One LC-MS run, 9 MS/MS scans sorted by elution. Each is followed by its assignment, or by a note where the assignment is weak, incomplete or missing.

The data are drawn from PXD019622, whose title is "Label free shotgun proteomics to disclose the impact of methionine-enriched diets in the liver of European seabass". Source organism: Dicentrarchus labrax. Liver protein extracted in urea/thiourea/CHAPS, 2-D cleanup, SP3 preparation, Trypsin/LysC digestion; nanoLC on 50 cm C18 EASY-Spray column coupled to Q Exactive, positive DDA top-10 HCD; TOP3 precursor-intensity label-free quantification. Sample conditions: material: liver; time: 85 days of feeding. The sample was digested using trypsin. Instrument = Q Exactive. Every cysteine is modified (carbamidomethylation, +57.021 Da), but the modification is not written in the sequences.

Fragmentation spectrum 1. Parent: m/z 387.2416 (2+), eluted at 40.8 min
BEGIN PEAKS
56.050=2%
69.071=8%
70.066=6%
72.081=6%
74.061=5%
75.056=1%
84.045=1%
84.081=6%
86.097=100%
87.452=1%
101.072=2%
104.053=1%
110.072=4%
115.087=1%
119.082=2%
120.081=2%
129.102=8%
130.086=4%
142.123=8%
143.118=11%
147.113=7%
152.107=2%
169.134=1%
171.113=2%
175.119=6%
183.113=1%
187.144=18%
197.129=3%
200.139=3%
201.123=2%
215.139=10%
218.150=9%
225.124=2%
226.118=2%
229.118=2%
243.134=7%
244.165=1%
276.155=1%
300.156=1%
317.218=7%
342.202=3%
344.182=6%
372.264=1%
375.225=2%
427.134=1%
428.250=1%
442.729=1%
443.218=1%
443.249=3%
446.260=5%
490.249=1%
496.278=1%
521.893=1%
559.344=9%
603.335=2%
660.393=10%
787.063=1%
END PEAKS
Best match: ITLEVAK, strong
Error: -1.0 ppm
Intensity explained: 79%
Cleavages seen: 6 of 6
Neutral mass: 772.469 Da
Fragment annotation: 147.113 (y1), 218.150 (y2), 317.218 (y3), 446.260 (y4), 559.344 (y5), 660.393 (y6), 215.139 (b2), 129.102 (y1-H2O), 130.086 (y1-NH3), 200.139 (y2-H2O), 201.123 (y2-NH3), 428.250 (y4-H2O), 197.129 (b2-H2O), 187.144 (a2), 143.118 (internal VA-CO), 171.113 (internal VA), 225.124 (internal LE-H2O), 229.118 (internal EV), 243.134 (internal LE), 300.156 (internal EVA), 342.202 (internal LEV), 344.182 (internal TLE), 443.249 (internal TLEV), 72.081 (imm V), 74.061 (imm T), 84.045 (imm E-H2O), 84.081 (imm K-NH3), 86.097 (imm L/I)

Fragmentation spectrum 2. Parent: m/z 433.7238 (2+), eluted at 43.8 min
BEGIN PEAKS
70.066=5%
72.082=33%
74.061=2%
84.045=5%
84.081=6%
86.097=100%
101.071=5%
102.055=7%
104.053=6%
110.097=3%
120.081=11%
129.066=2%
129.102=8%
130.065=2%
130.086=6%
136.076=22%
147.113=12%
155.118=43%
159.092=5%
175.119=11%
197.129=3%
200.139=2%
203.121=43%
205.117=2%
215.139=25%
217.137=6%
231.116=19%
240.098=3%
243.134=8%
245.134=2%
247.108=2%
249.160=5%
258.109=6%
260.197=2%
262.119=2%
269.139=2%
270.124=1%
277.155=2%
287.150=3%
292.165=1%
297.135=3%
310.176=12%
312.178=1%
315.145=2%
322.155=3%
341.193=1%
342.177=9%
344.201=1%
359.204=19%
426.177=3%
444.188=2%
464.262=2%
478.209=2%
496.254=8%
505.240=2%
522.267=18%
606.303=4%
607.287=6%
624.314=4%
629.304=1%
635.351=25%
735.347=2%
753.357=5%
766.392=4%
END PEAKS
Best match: IEQYASR, weak
Neutral mass: 865.433 Da
Fragment annotation: 175.119 (y1), 496.254 (y4), 624.314 (y5), 753.357 (y6), 243.134 (b2), 606.303 (y5-H2O), 607.287 (y5-NH3), 735.347 (y6-H2O), 215.139 (a2), 84.045 (imm E-H2O), 86.097 (imm L/I), 101.071 (imm Q), 102.055 (imm E), 136.076 (imm Y)

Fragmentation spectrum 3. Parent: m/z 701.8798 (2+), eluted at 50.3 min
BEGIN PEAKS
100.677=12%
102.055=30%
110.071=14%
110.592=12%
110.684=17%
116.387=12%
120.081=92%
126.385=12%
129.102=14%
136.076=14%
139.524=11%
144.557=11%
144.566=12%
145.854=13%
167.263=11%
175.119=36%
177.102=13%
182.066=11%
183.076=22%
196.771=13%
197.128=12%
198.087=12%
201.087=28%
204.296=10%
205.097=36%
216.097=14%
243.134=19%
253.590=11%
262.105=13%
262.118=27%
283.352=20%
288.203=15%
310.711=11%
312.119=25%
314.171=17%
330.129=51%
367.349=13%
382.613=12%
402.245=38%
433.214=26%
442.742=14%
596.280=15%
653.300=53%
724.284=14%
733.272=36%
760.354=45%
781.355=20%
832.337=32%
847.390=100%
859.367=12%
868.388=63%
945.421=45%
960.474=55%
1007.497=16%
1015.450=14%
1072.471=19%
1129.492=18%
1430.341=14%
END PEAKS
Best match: EALM(ox)IIQWNIR, very weak
Neutral mass: 1401.745 Da
Fragment annotation: 175.119 (y1), 288.203 (y2), 402.245 (y3), 201.087 (b2), 314.171 (b3), 183.076 (b2-H2O), 102.055 (a1)

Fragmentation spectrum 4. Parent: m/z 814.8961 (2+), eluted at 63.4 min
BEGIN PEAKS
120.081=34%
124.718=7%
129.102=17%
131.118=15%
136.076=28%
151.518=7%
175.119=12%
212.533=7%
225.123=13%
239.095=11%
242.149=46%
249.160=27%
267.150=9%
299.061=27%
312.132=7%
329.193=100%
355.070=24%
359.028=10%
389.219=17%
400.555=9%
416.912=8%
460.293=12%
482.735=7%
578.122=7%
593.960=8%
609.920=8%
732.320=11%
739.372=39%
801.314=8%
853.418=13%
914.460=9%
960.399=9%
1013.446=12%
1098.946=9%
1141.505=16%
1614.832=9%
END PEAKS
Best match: not identified
Neutral mass: 1627.778 Da

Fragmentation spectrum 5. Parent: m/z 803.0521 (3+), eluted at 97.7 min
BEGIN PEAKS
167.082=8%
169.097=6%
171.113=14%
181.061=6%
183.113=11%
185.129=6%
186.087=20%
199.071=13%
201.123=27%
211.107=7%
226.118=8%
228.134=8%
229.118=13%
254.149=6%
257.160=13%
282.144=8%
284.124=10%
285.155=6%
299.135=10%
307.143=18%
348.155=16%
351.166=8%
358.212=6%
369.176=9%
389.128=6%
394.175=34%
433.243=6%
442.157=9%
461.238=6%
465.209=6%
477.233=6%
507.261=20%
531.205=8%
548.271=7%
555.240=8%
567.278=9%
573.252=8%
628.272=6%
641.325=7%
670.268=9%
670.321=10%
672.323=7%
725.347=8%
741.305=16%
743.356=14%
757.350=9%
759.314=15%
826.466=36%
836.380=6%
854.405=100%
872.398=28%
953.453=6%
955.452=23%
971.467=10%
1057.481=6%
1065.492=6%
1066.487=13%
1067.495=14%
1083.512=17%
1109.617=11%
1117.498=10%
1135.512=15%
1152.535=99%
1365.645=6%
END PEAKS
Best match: unassigned
Neutral mass: 2406.134 Da

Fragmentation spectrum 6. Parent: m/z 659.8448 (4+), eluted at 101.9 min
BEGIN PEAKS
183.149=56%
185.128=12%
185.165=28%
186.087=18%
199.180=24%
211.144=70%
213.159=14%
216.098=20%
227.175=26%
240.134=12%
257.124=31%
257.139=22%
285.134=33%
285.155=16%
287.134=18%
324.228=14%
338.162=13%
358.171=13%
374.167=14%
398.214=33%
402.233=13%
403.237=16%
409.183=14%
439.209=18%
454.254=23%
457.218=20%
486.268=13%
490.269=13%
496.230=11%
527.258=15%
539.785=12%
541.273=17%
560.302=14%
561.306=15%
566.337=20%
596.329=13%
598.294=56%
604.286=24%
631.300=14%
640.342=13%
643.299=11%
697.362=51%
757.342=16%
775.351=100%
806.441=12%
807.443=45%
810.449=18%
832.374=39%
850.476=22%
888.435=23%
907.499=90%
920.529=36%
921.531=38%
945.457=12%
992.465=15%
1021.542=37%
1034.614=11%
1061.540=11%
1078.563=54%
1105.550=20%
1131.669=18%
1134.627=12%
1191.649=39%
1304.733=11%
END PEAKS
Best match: not identified
Neutral mass: 2635.350 Da

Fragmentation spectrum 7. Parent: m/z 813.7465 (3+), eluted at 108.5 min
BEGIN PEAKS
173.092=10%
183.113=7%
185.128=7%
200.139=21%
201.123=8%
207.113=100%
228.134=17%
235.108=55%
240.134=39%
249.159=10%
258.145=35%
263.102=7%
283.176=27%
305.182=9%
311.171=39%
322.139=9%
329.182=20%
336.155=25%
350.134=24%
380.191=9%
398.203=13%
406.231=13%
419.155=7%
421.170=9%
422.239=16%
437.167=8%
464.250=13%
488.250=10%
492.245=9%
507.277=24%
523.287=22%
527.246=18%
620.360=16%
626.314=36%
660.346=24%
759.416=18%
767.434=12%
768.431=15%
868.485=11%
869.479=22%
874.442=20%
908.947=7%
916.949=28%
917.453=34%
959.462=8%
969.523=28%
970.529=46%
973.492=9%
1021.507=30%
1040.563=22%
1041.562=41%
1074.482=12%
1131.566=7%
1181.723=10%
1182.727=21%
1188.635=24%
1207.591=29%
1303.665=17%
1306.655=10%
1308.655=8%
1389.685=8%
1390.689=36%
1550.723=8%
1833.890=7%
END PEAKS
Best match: unidentified
Neutral mass: 2438.218 Da

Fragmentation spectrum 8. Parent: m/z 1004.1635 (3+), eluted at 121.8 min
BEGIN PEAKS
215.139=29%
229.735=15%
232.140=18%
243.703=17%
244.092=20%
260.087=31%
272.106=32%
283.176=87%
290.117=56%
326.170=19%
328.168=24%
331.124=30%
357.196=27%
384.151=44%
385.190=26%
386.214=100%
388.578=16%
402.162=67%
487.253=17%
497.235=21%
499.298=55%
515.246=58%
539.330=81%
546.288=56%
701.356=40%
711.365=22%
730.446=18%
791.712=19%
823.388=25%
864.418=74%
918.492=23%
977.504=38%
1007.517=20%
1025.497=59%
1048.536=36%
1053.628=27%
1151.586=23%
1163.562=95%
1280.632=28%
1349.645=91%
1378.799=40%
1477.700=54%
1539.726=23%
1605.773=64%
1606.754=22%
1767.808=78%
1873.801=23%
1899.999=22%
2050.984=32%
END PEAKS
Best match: no peptide assigned
Neutral mass: 3009.469 Da

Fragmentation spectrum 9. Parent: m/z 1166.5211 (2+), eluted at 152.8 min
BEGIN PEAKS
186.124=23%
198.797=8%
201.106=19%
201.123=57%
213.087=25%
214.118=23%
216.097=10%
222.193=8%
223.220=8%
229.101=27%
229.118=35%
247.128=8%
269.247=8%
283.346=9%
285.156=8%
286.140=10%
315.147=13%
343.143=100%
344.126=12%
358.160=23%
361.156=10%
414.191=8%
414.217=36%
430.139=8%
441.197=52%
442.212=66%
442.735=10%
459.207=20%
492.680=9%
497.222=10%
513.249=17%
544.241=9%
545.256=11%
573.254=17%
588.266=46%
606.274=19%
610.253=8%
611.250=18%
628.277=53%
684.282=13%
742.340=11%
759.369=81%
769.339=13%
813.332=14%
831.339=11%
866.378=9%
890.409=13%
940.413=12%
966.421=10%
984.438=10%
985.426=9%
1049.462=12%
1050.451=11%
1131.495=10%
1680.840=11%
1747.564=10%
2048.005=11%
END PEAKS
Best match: EDLHPSFQEVSFFYSEENK, weak
Neutral mass: 2331.028 Da
Fragment annotation: 606.274 (y5), 769.339 (y6), 358.160 (b3), 588.266 (y5-H2O)